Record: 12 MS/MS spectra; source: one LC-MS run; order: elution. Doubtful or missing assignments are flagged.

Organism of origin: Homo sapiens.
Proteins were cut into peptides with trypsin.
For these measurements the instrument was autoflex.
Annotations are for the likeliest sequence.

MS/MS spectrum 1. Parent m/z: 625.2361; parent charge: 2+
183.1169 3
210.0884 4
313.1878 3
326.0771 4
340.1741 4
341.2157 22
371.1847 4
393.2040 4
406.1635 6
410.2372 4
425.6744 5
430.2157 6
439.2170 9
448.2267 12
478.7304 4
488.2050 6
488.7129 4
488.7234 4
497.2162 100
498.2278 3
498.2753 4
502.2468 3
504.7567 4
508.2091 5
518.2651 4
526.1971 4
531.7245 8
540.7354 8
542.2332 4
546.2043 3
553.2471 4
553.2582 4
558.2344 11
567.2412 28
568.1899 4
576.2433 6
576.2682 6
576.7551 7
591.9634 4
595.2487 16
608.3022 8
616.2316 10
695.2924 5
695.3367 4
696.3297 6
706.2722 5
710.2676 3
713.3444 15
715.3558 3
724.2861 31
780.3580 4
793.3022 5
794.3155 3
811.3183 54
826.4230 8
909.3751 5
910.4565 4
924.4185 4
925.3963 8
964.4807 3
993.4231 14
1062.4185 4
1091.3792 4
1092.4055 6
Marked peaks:
  341.2157 y3 +PPK
  508.2091 y4 +S(+79.97)
  595.2487 y5 +S
  724.2861 y6 +E
  811.3183 y7 +S
  406.1635 y7 2+
  924.4185 y8 +L
  546.2043 y9 2+ +S(+79.97)
  326.0771 b3 +ASS(+79.97)
  526.1971 b5 +LS
  410.2372 y4-H3PO4
  706.2722 y6-H2O
  713.3444 y7-H3PO4
  793.3022 y7-H2O
  826.4230 y8-H3PO4
  993.4231 y9-H3PO4
  497.2162 y9-H3PO4 2+
  540.7354 y10-H3PO4 2+
  576.2433 precursor-H3PO4 2+
  616.2316 precursor-H2O 2+
Proposed peptide: ASS(+79.97)LSESS(+79.97)PPK (prob. 95%)
Modified residues: phosphorylation on S3 and phosphorylation on S8 | Elemental formula: C45H78N12O25P2 | Matched intensity: 57% | Bond coverage: 7 of 10 | Observed mass: 1248.458 Da

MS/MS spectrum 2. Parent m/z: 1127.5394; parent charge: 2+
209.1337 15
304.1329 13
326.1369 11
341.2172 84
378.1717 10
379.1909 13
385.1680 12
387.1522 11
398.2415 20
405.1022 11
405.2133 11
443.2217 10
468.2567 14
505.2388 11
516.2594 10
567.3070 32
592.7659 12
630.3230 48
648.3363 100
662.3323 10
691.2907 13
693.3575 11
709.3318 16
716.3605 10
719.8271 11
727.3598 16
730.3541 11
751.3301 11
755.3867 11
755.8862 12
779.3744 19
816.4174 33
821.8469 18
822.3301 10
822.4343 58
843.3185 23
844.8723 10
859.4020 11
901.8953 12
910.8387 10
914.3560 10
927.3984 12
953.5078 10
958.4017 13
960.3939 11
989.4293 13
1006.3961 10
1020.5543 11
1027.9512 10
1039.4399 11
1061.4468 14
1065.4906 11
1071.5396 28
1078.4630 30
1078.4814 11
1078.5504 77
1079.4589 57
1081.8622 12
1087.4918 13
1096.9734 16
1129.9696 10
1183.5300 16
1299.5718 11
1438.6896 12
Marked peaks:
  341.2172 y3 +PPK
  567.3070 y5 +PE
  822.4343 y8 +PSA
  989.4293 y9 +S(+79.97)
  1183.5300 y11 +PP
  719.8271 y14 2+ +PSA
  379.1909 b3 +YSK
  648.3363 b6 +PTA
  816.4174 b8 +PA
  1071.5396 b11 +PSA
  953.5078 y20-H3PO4 2+
  630.3230 b6-H2O
  727.3598 b7-H2O
  716.3605 b15-H3PO4 2+
  1078.5504 precursor-H3PO4 2+
  385.1680 internal SAPE
Proposed peptide: YSKPTAPAPSAPPS(+79.97)PSAPEPPK (prob. 90%)
Modified residues: phosphorylation on S14 | Elemental formula: C99H153N24O34P | Matched intensity: 46% | Bond coverage: 8 of 21 | Observed mass: 2253.064 Da

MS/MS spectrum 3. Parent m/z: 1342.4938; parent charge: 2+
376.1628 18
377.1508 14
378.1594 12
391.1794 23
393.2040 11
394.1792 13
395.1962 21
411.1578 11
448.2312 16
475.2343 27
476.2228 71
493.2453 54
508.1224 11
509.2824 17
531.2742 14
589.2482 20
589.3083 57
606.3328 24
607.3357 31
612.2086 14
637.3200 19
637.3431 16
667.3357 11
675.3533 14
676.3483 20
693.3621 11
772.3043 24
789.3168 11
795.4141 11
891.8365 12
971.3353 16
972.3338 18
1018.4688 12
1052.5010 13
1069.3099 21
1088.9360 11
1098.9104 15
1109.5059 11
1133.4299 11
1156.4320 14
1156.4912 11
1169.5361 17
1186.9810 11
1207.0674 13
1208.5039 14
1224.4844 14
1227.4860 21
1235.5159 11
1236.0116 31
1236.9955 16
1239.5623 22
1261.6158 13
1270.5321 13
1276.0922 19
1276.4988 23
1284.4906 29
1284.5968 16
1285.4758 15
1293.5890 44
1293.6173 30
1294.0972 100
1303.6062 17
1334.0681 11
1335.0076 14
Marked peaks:
  391.1794 y3 +DEK
  1069.3099 y8
  394.1792 b3 +QQH
  493.2453 b4 +V
  606.3328 b5 +I
  693.3621 b6 +S
  1052.5010 b9 +TEE
  1109.5059 b10 +G
  589.2482 y5-H3PO4
  971.3353 y8-H3PO4
  376.1628 b3-H2O
  377.1508 b3-NH3
  475.2343 b4-H2O
  476.2228 b4-NH3
  589.3083 b5-NH3
  675.3533 b6-H2O
  676.3483 b6-NH3
  972.3338 y8-H3PO4 isotope
Proposed peptide: QQHVISTEEGDMMETNS(+79.97)T(+79.97)DDEK (prob. 45%); alternatively QQHVISTEEGDMMET(+79.97)NS(+79.97)TDDEK (prob. 30%); alternatively QQHVISTEEGDMMET(+79.97)NST(+79.97)DDEK (prob. 15%)
Positional isomers that this scan does not fully resolve.
Observed mass: 2682.973 Da

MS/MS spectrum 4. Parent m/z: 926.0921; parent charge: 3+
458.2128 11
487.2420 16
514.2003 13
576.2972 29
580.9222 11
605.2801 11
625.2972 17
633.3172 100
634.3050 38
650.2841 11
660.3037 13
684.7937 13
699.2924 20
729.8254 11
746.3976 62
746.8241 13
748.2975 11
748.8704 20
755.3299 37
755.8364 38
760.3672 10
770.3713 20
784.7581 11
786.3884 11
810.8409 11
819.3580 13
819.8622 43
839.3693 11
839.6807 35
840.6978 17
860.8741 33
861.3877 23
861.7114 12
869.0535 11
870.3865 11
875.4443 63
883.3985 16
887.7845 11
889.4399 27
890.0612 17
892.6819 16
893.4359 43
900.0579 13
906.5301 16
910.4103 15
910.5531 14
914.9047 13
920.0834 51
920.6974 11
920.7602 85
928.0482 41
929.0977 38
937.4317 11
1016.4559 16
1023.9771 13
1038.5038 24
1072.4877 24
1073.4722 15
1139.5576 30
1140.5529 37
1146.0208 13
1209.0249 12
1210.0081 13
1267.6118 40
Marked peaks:
  576.2972 y5
  633.3172 y6 +G
  746.3976 y7 +L
  875.4443 y8 +E
  1038.5038 y9 +Y
  1139.5576 y10 +T
  1267.6118 y11 +Q
  634.3050 y11 2+
  755.3299 b14 2+
  819.3580 b15 2+ +Q
  1209.0249 b22 2+
  746.8241 b14-NH3 2+
  770.3713 b15-H3PO4 2+
  810.8409 b15-NH3 2+
  860.8741 b16-H2O 2+
  893.4359 precursor-H3PO4 3+
  920.0834 precursor-H2O 3+
  755.8364 b14 2+ isotope
  1140.5529 y10 isotope
Proposed peptide: TKQEPS(+79.97)SQGSQSALQTYELGSENVK (prob. 30%); alternatively TKQEPSS(+79.97)QGSQSALQTYELGSENVK (prob. 25%); alternatively TKQEPSSQGSQS(+79.97)ALQTYELGSENVK (prob. 15%); alternatively TKQEPSSQGS(+79.97)QSALQTYELGSENVK (prob. 10%); alternatively none of these (prob. 20%)
Positional isomers that this scan does not fully resolve.
Observed mass: 2775.254 Da

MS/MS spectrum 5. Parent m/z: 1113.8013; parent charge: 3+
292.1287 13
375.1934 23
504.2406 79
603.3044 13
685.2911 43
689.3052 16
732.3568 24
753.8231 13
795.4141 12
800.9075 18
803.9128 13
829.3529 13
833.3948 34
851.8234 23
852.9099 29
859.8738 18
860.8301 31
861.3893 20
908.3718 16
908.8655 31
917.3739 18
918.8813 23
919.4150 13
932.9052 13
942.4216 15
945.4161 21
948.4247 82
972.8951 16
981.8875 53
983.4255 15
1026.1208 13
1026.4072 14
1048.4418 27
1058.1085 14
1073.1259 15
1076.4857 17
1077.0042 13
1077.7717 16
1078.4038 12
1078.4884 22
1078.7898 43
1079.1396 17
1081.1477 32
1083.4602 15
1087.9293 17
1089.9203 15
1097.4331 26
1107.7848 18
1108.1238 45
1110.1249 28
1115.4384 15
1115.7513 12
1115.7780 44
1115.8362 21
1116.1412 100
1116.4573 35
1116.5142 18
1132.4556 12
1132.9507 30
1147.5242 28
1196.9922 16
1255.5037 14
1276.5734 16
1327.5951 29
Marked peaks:
  375.1934 y3 +EAR
  504.2406 y4 +E
  603.3044 y5 +V
  732.3568 y6 +E
  833.3948 y7 +T
  948.4247 y8 +D
  1076.4857 y9 +Q
  1147.5242 y10 +A
  1276.5734 y11 +E
  689.3052 y12 2+ +T
  753.8231 y13 2+ +E
  942.4216 y16 2+ +YTI
  945.4161 b8
  860.8301 b15 2+
  917.3739 b16 2+ +I
  981.8875 b17 2+ +E
  1132.4556 b20 2+ +TEA
  851.8234 b15-H2O 2+
  908.3718 b16-H2O 2+
  908.8655 b16-NH3 2+
  932.9052 b17-H3PO4 2+
  972.8951 b17-H2O 2+
  983.4255 b18-H3PO4 2+
  1087.9293 b19-H2O 2+
  1083.4602 b20-H3PO4 2+
  1081.1477 precursor-H3PO4 3+
  1107.7848 precursor-H2O 3+
  1108.1238 precursor-NH3 3+
  1132.9507 b20 2+ isotope
Proposed peptide: KQEEDDSLS(+79.97)DAGTYTIETEAQDTEVEEAR (prob. 45%); alternatively KQEEDDSLSDAGTY(+79.97)TIETEAQDTEVEEAR (prob. 20%); alternatively KQEEDDSLSDAGTYT(+79.97)IETEAQDTEVEEAR (prob. 10%); alternatively KQEEDDSLSDAGT(+79.97)YTIETEAQDTEVEEAR (prob. 10%)
Positional isomers that this scan does not fully resolve.
Observed mass: 3338.382 Da

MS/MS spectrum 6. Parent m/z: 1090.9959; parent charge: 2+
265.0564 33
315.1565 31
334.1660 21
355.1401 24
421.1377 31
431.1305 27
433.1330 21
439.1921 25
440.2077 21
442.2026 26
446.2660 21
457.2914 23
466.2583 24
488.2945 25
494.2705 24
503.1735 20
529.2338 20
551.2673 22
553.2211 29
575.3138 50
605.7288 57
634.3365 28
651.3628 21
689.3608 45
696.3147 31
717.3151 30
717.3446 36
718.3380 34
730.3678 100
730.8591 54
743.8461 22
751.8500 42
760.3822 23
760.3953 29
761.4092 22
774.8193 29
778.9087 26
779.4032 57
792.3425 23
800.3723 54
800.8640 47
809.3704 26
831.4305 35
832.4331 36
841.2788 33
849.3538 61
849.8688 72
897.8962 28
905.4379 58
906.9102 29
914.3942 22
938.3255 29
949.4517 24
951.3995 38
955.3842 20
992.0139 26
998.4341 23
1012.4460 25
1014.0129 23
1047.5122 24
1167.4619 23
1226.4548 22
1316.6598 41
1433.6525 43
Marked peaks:
  575.3138 y6
  689.3608 y7 +N
  760.3953 y8 +A
  831.4305 y9 +A
  1047.5122 y11 +TD
  1433.6525 y15
  717.3446 y15 2+
  849.3538 y17 2+ +PS(+79.97)
  751.8500 y16-H3PO4 2+
  800.3723 y17-H3PO4 2+
  905.4379 y19-H3PO4 2+
  466.2583 b5-H2O
  914.3942 b9-H2O
  832.4331 y9 isotope
Proposed peptide: VSSPLPS(+79.97)PSAMTDAANSQAAAK (prob. 85%); alternatively none of these (prob. 15%)
Modified residues: phosphorylation on S7 | Elemental formula: C87H146N25O36PS | Matched intensity: 27% | Bond coverage: 7 of 21 | Observed mass: 2179.977 Da

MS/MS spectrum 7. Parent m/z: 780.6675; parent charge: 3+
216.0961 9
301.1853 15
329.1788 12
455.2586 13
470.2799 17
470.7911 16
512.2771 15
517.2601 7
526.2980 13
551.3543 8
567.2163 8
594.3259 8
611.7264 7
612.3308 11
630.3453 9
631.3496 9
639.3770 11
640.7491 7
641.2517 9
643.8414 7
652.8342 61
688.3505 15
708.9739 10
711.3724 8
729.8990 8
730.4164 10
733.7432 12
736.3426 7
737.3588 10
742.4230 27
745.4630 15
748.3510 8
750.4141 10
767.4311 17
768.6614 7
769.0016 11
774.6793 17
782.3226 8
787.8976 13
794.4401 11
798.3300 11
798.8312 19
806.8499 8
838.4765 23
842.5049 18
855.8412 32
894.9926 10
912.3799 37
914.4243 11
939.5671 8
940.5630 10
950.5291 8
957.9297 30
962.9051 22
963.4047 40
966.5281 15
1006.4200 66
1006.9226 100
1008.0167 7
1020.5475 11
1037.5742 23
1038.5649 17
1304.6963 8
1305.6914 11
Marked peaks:
  567.2163 y9 2+
  640.7491 y10 2+ +F
  798.3300 y13 2+ +SLD
  855.8412 y14 2+ +D
  912.3799 y15 2+ +L
  962.9051 y16 2+ +T
  1006.4200 y17 2+ +S
  708.9739 y18 3+ +I
  216.0961 b3 +AGS
  329.1788 b4 +I
  517.2601 b6 +ST
  630.3453 b7 +L
  612.3308 b7-H2O
  301.1853 a4
  774.6793 precursor-H2O 3+
  641.2517 y10 2+ isotope
  798.8312 y13 2+ isotope
  963.4047 y16 2+ isotope
  1006.9226 y17 2+ isotope
Proposed peptide: AGSISTLDSLDFARY(+79.97)SDDGNR (prob. 65%); alternatively AGSISTLDSLDFARYS(+79.97)DDGNR (prob. 25%)
Positional isomers that this scan does not fully resolve.
Observed mass: 2338.981 Da

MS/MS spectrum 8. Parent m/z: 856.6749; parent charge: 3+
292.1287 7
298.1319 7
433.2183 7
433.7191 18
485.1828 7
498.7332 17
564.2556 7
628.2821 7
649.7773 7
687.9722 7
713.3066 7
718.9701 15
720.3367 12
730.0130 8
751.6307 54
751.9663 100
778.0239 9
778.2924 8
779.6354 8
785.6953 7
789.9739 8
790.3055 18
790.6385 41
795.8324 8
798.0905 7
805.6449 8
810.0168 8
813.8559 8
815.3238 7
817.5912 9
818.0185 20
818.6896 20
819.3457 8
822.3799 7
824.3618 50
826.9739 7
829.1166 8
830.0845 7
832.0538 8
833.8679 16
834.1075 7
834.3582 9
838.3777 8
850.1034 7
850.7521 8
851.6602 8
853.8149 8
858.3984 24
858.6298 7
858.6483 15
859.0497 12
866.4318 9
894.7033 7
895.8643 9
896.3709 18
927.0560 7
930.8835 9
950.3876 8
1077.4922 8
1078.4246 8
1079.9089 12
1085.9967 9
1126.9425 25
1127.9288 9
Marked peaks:
  433.2183 y7 2+
  498.7332 y8 2+ +M
  564.2556 y9 2+ +M
  628.2821 y10 2+ +Q
  720.3367 y12 2+ +PS
  895.8643 y15 2+ +PSS(+79.97)
  1078.4246 y18 2+ +PTS(+79.97)
  1126.9425 y19 2+ +P
  751.6307 y19 3+
  789.9739 y20 3+ +D
  778.2924 b7
  298.1319 b3-H2O
  751.9663 y19 3+ isotope
  790.3055 y20 3+ isotope
  790.6385 y20 3+ 2nd isotope
  896.3709 y15 2+ isotope
Proposed peptide: LSDPPTS(+79.97)PSS(+79.97)PSQMMPHVQTHF (prob. 55%); alternatively LSDPPTS(+79.97)PS(+79.97)SPSQMMPHVQTHF (prob. 15%); alternatively LSDPPT(+79.97)SPSS(+79.97)PSQMMPHVQTHF (prob. 5%); alternatively LSDPPTS(+79.97)PSSPS(+79.97)QMMPHVQTHF (prob. 5%); alternatively none of these (prob. 20%)
Positional isomers that this scan does not fully resolve.
Observed mass: 2567.003 Da

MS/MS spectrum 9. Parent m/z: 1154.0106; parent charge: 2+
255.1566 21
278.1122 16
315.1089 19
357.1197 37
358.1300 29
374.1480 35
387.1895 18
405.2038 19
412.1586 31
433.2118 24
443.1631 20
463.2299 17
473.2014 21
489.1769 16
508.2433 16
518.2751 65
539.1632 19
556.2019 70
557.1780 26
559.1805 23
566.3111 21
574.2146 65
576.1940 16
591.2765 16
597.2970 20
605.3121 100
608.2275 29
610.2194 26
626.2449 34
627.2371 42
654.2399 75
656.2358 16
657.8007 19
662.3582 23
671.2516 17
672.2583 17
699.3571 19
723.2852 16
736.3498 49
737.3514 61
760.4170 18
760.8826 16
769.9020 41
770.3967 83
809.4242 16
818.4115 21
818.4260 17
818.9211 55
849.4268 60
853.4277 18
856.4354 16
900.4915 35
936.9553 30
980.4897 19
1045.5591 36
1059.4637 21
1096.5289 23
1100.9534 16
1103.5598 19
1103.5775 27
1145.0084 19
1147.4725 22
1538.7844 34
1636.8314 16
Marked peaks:
  405.2038 y3 +EEK
  518.2751 y4 +I
  605.3121 y5 +S
  736.3498 y6 +M
  849.4268 y7 +I
  1045.5591 y9 +PV
  1538.7844 y15
  769.9020 y15 2+
  818.4260 y16 2+ +P
  374.1480 b3 +QMN
  387.1895 y3-H2O
  760.8826 y15-H2O 2+
  809.4242 y16-H2O 2+
  357.1197 b3-NH3
  574.2146 b5-H3PO4
  671.2516 b6-H3PO4
  1145.0084 precursor-H2O 2+
  463.2299 internal PPPGN
Proposed peptide: QMNMS(+79.97)PPPGNAGPVIMSIEEK (prob. 90%)
Modified residues: phosphorylation on S5 | Elemental formula: C94H156N25O34PS3 | Matched intensity: 35% | Bond coverage: 9 of 20 | Observed mass: 2306.007 Da

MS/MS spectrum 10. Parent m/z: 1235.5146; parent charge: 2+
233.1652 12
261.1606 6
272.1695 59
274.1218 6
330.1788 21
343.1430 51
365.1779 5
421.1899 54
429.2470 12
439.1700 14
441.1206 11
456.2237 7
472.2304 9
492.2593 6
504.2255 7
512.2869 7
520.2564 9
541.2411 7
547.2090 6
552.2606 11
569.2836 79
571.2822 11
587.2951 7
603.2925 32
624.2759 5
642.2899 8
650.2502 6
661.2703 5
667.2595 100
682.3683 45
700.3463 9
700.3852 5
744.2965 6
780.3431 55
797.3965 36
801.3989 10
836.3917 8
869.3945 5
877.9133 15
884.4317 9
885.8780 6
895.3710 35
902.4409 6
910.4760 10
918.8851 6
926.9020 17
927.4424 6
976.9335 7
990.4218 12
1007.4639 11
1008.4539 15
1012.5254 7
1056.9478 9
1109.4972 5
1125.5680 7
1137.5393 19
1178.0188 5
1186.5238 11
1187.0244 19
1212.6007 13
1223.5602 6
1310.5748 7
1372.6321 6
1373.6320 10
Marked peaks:
  272.1695 y2 +PR
  439.1700 y3 +S(+79.97)
  667.2595 y5 +PM
  780.3431 y6 +L
  895.3710 y7 +D
  1008.4539 y8 +I
  1109.4972 y9 +T
  1223.5602 y10 +N
  1310.5748 y11 +S
  261.1606 b2 +FI
  421.1899 b3 +C(+57.02)
  520.2564 b4 +V
  472.2304 y4-H3PO4
  569.2836 y5-H3PO4
  682.3683 y6-H3PO4
  797.3965 y7-H3PO4
  910.4760 y8-H3PO4
  1125.5680 y10-H3PO4
  1212.6007 y11-H3PO4
  1372.6321 y12-H3PO4
  836.3917 y15-H3PO4 2+
  926.9020 y16-H3PO4 2+
  603.2925 b5-H3PO4
  700.3463 b6-H3PO4
  801.3989 b7-H3PO4
  902.4409 b8-H3PO4
  233.1652 a2
  492.2593 a4
  1186.5238 precursor-H3PO4 2+
  274.1218 internal IC(+57.02)
  441.1206 internal C(+57.02)VT(+79.97)
  1187.0244 precursor-H3PO4 2+ isotope
  1373.6320 y12-H3PO4 isotope
Proposed peptide: FIC(+57.02)VT(+79.97)PTTC(+57.02)SNTIDLPMS(+79.97)PR (prob. 95%)
Modified residues: carbamidomethylation on C3, phosphorylation on T5, carbamidomethylation on C9 and phosphorylation on S18 | Elemental formula: C98H162N26O38P2S3 | Matched intensity: 71% | Bond coverage: 12 of 19 | Observed mass: 2469.015 Da

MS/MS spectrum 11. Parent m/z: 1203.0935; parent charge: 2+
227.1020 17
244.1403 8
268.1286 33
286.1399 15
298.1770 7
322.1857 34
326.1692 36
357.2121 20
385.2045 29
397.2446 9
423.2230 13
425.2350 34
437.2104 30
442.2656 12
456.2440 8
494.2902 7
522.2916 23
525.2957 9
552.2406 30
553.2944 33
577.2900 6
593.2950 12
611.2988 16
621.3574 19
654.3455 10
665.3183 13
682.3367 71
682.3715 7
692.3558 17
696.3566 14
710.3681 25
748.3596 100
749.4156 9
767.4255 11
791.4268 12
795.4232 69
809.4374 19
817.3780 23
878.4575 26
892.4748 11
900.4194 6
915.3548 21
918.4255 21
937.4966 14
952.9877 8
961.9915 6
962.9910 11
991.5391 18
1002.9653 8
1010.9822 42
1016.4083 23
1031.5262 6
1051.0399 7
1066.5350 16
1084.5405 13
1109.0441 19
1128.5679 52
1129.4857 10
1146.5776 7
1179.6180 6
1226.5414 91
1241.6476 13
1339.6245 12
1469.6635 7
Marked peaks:
  322.1857 y2 +FR
  437.2104 y3 +D
  552.2406 y4 +D
  748.3596 y6 +PV
  915.3548 y7 +S(+79.97)
  1016.4083 y8 +T
  1129.4857 y9 +L
  1226.5414 y10 +P
  1339.6245 y11 +L
  1010.9822 y17 2+
  1109.0441 y19 2+ +PV
  286.1399 b3 +STP
  385.2045 b4 +V
  611.2988 b6 +PE
  710.3681 b7 +V
  809.4374 b8 +V
  937.4966 b9 +Q
  1066.5350 b10 +E
  1179.6180 b11 +L
  817.3780 y7-H3PO4
  918.4255 y8-H3PO4
  1031.5262 y9-H3PO4
  1128.5679 y10-H3PO4
  1241.6476 y11-H3PO4
  961.9915 y17-H3PO4 2+
  268.1286 b3-H2O
  593.2950 b6-H2O
  692.3558 b7-H2O
  791.4268 b8-H2O
  357.2121 a4
  682.3715 a7
  227.1020 internal PE
  298.1770 internal TPV
  326.1692 internal VPE
  423.2230 internal PVPE
  425.2350 internal VPEV
  456.2440 internal EVVQ
  522.2916 internal PVPEV
  553.2944 internal PEVVQ
  621.3574 internal PVPEVV
  682.3367 internal PEVVQE
Proposed peptide: STPVPEVVQELPLTS(+79.97)PVDDFR (prob. 99%)
Modified residues: phosphorylation on S15 | Elemental formula: C104H166N25O38P | Matched intensity: 78% | Bond coverage: 16 of 20 | Observed mass: 2404.172 Da

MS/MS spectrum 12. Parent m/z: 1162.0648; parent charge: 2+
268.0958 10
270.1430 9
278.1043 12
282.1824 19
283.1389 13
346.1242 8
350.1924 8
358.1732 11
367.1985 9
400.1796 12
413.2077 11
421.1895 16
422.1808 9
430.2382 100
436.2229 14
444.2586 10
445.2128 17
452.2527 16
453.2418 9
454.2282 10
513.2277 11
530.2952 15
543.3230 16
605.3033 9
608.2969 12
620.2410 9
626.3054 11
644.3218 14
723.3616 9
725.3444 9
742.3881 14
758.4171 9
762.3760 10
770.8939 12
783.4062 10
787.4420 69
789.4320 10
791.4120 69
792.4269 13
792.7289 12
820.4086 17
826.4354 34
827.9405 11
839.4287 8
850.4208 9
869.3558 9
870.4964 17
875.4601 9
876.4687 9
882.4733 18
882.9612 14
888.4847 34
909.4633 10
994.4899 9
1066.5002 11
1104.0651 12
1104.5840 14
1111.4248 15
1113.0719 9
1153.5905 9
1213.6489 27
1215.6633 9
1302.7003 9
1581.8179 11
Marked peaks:
  430.2382 y4
  543.3230 y5 +L
  787.4420 y7 +PF
  888.4847 y8 +T
  1213.6489 y11 +PLD
  1581.8179 y15
  791.4120 y15 2+
  413.2077 y4-NH3
  270.1430 b3-H2O
  644.3218 b7-H3PO4
  1113.0719 precursor-H3PO4 2+
Proposed peptide: SSLSSLS(+79.97)PPSSPLDTPFLPASR (prob. 50%); alternatively S(+79.97)SLSSLSPPSSPLDTPFLPASR (prob. 20%); alternatively SSLS(+79.97)SLSPPSSPLDTPFLPASR (prob. 5%); alternatively SSLSS(+79.97)LSPPSSPLDTPFLPASR (prob. 5%); alternatively none of these (prob. 20%)
Positional isomers that this scan does not fully resolve.
Observed mass: 2322.115 Da